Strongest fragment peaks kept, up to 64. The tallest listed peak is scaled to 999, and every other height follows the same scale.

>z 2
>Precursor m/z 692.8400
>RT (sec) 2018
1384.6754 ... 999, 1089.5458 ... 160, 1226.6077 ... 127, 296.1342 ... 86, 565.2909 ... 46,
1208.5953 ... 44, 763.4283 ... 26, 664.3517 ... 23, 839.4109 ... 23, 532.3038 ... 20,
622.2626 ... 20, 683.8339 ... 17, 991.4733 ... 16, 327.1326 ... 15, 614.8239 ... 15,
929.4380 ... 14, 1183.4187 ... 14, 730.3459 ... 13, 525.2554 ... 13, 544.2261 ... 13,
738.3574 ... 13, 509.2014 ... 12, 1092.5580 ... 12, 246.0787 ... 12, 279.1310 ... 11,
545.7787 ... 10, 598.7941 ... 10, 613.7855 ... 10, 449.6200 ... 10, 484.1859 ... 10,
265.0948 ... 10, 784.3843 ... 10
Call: SAHPNDVVGFWR
Conf.: good
Other possibilities: none close
Mods: none
Molecular formula: C63H89N19O17
Precursor mass error: -2.1 ppm
Cleavages seen: 5 of 11
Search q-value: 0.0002
From protein: DUF924 domain-containing protein (CCNA_02206, A0A0H3CA39)
Observed mass: 1383.665 Da
Order not fixed by the main ion series: S1-A2, P4-D6, G9-R12
Annotated peaks: b_3 (296.1342) | int PND (327.1326) | y_4 (565.2909) | b_6 (622.2626) | y_5 (664.3517) | p-H2O++ (683.8339) | y_6 (763.4283) | y_9 (1089.5458) | y_10-H2O (1208.5953) | y_10 (1226.6077) | p (1384.6754)

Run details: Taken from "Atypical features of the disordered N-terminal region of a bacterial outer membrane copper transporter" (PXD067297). The sample under study is from Caulobacter vibrioides NA1000. For digestion, trypsin was used. Instrument used: timsTOF Pro.